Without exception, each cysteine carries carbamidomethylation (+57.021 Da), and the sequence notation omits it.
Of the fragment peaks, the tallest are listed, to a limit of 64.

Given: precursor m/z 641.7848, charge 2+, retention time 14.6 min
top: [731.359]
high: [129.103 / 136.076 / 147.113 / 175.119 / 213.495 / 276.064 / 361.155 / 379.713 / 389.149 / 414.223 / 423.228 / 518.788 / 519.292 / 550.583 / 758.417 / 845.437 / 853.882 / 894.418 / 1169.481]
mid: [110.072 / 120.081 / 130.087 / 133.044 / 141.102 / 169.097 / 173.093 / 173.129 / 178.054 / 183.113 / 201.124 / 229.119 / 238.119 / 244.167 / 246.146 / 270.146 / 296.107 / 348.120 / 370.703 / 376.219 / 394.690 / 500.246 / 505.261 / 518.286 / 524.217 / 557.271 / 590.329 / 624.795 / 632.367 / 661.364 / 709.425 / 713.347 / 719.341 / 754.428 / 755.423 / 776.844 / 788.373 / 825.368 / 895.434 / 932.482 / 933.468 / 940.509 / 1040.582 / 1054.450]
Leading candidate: IDCYPEEGATK (confidence 99%)
Modified residues: only the fixed ones; Molecular formula: C54H83N13O21S; Calculated monoisotopic mass: 1281.5547 Da; Precursor mass error: +0.3 ppm; Cleavages seen: 7 of 10; Organism: Danio rerio; Neutral mass: 1281.555 Da; Stretches of unproven order: P5-E6, G8-T10
Fragment annotation: 129.103 = y1-H2O, 130.087 = y1-NH3, 133.044 = C(cam) immonium, 136.076 = Y immonium, 147.113 = y1, 201.124 = a2, 229.119 = b2, 361.155 = a3, 376.219 = y4, 389.149 = b3, 505.261 = y5, 713.347 = y7-H2O, 731.359 = y7, 894.418 = y8, 1054.450 = y9, 1169.481 = y10

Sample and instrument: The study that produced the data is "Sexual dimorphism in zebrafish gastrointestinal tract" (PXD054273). The material is from Danio rerio. Conditions of this sample: material: gastrointestinal tract. Enzyme: trypsin. Note that the data were acquired on Q Exactive HF with HCD fragmentation.